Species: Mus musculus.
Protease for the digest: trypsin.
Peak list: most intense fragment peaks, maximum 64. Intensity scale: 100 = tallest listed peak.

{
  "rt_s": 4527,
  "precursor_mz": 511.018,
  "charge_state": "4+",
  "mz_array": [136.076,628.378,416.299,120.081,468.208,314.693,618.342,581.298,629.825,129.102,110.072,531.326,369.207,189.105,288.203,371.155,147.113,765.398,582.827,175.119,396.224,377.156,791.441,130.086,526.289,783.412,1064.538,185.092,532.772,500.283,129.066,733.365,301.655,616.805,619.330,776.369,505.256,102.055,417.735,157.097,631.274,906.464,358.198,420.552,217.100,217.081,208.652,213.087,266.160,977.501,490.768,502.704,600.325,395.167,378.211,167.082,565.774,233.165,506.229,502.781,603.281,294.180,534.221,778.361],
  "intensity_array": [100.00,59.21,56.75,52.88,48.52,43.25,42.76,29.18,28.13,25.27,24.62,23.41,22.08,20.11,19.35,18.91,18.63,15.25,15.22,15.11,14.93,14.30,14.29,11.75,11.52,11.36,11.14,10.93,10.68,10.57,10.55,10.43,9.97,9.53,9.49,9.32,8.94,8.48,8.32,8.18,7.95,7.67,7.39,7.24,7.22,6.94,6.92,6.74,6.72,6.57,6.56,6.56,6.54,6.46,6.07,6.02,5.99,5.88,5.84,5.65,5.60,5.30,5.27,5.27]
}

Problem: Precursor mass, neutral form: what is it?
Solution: The neutral mass is 2040.043 Da, from (m/z − 1.00728) × 4.

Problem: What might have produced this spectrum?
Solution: EQHKLFPPSADYPDLRK (very strong)

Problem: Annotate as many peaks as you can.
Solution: 102.055 -> a1, 110.072 -> immonium H, 120.081 -> immonium F, 129.102 -> y1-H2O, 130.086 -> y1-NH3, 136.076 -> immonium Y, 147.113 -> y1, 157.097 -> internal PS-CO, 167.082 -> internal PS-H2O, 185.092 -> internal PS, 208.652 -> y3++, 213.087 -> internal PD, 266.160 -> internal HK, 314.693 -> y5++, 371.155 -> internal PSAD, 377.156 -> b3-H2O, 395.167 -> b3, 396.224 -> y6++, 416.299 -> y3, 468.208 -> internal PPSAD, 505.256 -> b4-H2O, 531.326 -> y4, 534.221 -> internal PSADY, 581.298 -> y10++, 616.805 -> b11-H2O++, 618.342 -> b5-H2O, 628.378 -> y5, 629.825 -> y11++, 631.274 -> internal PPSADY, 765.398 -> b6-H2O, 783.412 -> b6, 791.441 -> y6, 906.464 -> y7

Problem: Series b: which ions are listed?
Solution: b3 and b6.

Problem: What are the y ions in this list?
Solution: y1, y3, y4, y5, y6, y7, y10 and y11.

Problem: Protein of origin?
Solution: Creatine kinase S-type, mitochondrial (Ckmt2, Q6P8J7), residues 43 to 59.